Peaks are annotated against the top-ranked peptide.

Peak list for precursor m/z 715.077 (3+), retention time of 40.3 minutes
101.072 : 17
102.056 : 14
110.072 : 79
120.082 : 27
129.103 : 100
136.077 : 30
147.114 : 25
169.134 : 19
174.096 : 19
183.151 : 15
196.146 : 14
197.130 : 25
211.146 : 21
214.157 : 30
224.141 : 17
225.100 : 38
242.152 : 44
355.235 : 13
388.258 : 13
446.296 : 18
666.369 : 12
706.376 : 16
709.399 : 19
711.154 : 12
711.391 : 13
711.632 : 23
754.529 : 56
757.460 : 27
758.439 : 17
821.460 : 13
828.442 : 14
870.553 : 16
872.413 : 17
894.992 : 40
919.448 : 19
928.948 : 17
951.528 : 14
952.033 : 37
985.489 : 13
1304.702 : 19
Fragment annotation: 147.114 [y1 +K], 388.258 [y4 +GAI], 757.460 [y8], 870.553 [y9 +L], 894.992 [y18^2+], 951.528 [y19^2+ +L], 242.152 [b2 +QI], 355.235 [b3 +L], 711.391 [b7], 129.103 [y1-H2O], 224.141 [b2-H2O], 101.072 [a1], 214.157 [a2], 709.399 [prec-NH3^3+], 102.056 [imm. E], 136.077 [imm. Y]
Best match: QILPAGMKYAAELAQGIGAIK 90%
Modifications: none
Theoretical neutral mass: 2142.1871 Da
Intensity explained: 44%
Bond coverage: 7 of 20
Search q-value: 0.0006
Source protein: Glutamate-ammonia ligase (DEACI_1898, A0A8S0WND1)
Position in protein: 587-607
Species: Acididesulfobacillus acetoxydans
Measured neutral mass: 2142.209 Da
Order not shown by the fragments: Q1-I2, P4-M7, K8-E12, A14-I17, G18-I20

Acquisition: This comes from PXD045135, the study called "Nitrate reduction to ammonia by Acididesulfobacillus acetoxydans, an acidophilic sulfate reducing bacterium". organism=Acididesulfobacillus acetoxydans. Conditions of this sample: strain: DSM 29876; material: cells; medium: anoxic basal medium with glycerol and yeast extract; time: mid-exponential phase; treatment: sulfate as electron acceptor (20 mM sulfate). Digested with trypsin. Setup: Orbitrap Exploris 480, HCD.